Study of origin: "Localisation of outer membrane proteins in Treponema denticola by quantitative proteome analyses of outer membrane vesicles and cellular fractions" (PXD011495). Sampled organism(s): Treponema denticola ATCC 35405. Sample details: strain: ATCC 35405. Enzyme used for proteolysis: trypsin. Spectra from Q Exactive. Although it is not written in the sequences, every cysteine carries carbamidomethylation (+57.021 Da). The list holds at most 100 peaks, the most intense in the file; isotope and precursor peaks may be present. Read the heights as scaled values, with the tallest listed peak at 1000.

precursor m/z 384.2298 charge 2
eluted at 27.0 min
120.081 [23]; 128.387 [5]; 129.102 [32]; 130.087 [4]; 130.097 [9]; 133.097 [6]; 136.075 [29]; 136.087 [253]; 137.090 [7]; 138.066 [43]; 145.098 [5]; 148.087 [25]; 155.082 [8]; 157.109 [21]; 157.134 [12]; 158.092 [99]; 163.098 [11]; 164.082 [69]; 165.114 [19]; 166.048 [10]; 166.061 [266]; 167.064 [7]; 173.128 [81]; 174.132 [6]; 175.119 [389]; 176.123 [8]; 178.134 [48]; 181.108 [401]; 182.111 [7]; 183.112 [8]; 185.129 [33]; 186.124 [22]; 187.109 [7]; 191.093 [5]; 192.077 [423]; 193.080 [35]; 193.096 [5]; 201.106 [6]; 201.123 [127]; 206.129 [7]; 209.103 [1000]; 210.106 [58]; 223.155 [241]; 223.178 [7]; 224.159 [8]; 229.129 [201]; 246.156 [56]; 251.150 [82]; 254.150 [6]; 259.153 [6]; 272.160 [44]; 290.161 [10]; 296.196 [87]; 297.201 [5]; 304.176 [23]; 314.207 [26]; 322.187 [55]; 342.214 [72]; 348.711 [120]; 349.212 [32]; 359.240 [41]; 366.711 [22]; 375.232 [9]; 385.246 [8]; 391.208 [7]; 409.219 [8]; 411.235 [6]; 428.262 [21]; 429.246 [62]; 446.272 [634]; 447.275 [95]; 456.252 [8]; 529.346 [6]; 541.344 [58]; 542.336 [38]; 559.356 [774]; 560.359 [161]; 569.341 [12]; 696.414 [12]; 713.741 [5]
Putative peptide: AHISLAR 0.99
Formula: C33H58N12O9 | Monoisotopic mass: 766.4450 Da | Error: +0.1 ppm | Matched intensity: 77% | Bond coverage: 6 of 6 | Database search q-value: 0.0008 | From protein: Peptidase, M24 family protein (TDE_1482, Q73MM6) | Protein's organism: Treponema denticola | Measured neutral mass: 766.445 Da
Peak identities:
157.109  y1-H2O
157.134  int LA-CO
158.092  y1-NH3
173.128  int IS-CO
174.132  int IS-CO iso1
175.119  y1
176.123  y1 iso1
181.108  a2
182.111  a2 iso1
183.112  int IS-H2O
185.129  int LA
191.093  b2-H2O
201.123  int IS
209.103  b2
210.106  b2 iso1
223.155  int HI-CO
224.159  int HI-CO iso1
229.129  y2-NH3
246.156  y2
251.150  int HI
254.150  int SLA-H2O
272.160  int SLA
296.196  int ISL-H2O
297.201  int ISL-H2O iso1
304.176  b3-H2O
314.207  int ISL
322.187  b3
342.214  y3-NH3
348.711  y6++
349.212  y6++ iso1
359.240  y3
385.246  int ISLA
391.208  b4-H2O
409.219  b4
428.262  y4-H2O
429.246  y4-NH3
446.272  y4
447.275  y4 iso1
541.344  y5-H2O
559.356  y5
560.359  y5 iso1
696.414  y6